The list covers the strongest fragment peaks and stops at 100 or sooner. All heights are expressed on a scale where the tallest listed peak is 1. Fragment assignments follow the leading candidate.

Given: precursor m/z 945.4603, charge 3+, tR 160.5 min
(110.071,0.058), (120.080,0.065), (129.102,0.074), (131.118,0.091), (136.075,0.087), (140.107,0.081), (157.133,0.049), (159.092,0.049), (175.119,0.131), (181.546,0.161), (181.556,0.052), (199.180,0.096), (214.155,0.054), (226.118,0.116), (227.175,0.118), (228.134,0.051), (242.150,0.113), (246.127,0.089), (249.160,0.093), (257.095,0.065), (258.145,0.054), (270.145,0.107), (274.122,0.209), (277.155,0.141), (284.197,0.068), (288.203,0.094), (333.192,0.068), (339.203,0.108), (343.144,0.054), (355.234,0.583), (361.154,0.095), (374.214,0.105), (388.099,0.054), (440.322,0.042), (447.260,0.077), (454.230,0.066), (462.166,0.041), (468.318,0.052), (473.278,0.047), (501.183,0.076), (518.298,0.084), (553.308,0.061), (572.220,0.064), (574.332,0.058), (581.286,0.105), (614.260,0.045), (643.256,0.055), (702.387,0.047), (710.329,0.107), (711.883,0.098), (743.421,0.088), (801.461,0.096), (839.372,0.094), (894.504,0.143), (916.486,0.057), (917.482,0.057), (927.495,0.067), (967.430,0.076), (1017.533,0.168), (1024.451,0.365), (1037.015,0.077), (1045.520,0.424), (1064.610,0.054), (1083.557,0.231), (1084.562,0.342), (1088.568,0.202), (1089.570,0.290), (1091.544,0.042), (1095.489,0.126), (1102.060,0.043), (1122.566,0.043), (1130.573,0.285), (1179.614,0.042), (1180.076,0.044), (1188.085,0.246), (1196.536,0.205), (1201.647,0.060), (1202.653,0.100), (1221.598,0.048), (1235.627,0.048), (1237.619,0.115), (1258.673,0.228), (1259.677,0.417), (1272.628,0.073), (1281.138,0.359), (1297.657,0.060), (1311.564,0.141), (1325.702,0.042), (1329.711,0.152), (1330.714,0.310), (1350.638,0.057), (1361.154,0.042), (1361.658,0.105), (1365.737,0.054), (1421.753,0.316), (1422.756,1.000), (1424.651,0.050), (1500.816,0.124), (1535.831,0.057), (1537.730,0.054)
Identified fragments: 175.119 is y1 +R | 581.286 is y5 | 710.329 is y6 +E | 839.372 is y7 +E | 967.430 is y8 +Q | 1024.451 is y9 +G | 1095.489 is y10 +A | 1196.536 is y11 +T | 1311.564 is y12 +D | 1424.651 is y13 +L | 1537.730 is y14 +I | 1045.520 is y19²⁺ | 1102.060 is y20²⁺ +I | 1130.573 is y21²⁺ +G | 1188.085 is y22²⁺ +D | 1237.619 is y23²⁺ +V | 1281.138 is y24²⁺ +S | 1361.154 is y25²⁺ +C[+57.0215] | 274.122 is b2 +IC[+57.0215] | 361.154 is b3 +S | 1297.657 is b12 | 1037.015 is y19-NH3²⁺ | 1272.628 is y24-NH3²⁺ | 343.144 is b3-H2O | 614.260 is b6-H2O | 246.127 is a2 | 339.203 is internal GIPA | 462.166 is internal C[+57.0215]SVD | 553.308 is internal PARLD | 120.080 is imm. F | 1361.658 is y25²⁺+i
Putative IDs:
1. IC[+57.0215]SVDGIPARLDILDTAGQEEFGAMR (0.90)
Chemical formula: C120H196N34O41S2 | Calculated monoisotopic mass: 2833.3739 Da | Matched intensity: 32% | Backbone bonds with an ion: 18 of 25 | Organism: Homo sapiens | Order not shown by the fragments: P8-D12, F22-M25
Likely interfering peptide: LYIGLAGLATDVQTVAQR (2+), giving 277.155 is b2 | 374.214 is y3 | 447.260 is b4 | 574.332 is y5 | 702.387 is y6 | 801.461 is y7 | 916.486 is y8 | 1017.533 is y9 | 1088.568 is y10 | 1201.647 is y11 | 1258.673 is y12 | 1329.711 is y13

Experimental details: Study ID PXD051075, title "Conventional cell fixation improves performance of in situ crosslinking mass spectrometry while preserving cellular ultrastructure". Species in the dataset: Escherichia coli and Homo sapiens. Sample details: strain: A549; material: cells; treatment: no fixation; dose: 1 mM labeling reagent; time: 30 min labeling; medium: Ham's F-12K with 10% FBS. Enzyme: trypsin. Mass spectrometer: Orbitrap Eclipse. Fragmentation method: HCD.